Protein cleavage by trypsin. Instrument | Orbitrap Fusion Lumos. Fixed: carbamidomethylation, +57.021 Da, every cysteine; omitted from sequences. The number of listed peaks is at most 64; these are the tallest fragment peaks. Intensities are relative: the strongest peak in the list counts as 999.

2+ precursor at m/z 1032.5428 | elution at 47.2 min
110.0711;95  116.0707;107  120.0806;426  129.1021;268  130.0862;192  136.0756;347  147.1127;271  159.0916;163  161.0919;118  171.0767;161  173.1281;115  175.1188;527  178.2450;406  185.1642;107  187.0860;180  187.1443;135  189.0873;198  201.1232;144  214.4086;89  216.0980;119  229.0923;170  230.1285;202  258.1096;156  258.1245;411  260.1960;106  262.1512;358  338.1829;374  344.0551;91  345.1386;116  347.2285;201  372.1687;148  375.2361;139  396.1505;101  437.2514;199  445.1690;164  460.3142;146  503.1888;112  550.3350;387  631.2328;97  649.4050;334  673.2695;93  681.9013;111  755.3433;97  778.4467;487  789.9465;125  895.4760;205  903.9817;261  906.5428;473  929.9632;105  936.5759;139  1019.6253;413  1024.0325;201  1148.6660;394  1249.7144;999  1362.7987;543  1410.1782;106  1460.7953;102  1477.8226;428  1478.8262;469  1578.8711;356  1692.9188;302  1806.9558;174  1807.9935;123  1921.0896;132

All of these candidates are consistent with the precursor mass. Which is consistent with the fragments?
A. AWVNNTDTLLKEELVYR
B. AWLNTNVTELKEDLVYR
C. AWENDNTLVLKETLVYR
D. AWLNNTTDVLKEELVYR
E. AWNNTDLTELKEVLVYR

It's E: AWNNTDLTELKEVLVYR.

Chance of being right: 99%
Interpreted peaks: y10 at 1249.7144, y11 at 1362.7987, y1 at 175.1188, y6 at 778.4467, y7 at 906.5428, y12 M+1 at 1478.8262, y12 at 1477.8226, y8 at 1019.6253, b2 at 258.1245, y9 at 1148.6660, y4 at 550.3350, y2 at 338.1829, y13 at 1578.8711, Y immonium at 136.0756, y5 at 649.4050, y14 at 1692.9188, y15^2 at 903.9817, y15-NH3^2 at 895.4760, a2 at 230.1285, precursor-NH3^2 at 1024.0325, y3 at 437.2514, y15 at 1806.9558, int NN at 229.0923, int NNTD at 445.1690, W immonium at 159.0916, b3 at 372.1687, y13^2 at 789.9465, int NT at 216.0980, y11^2 at 681.9013, y12-NH3 at 1460.7953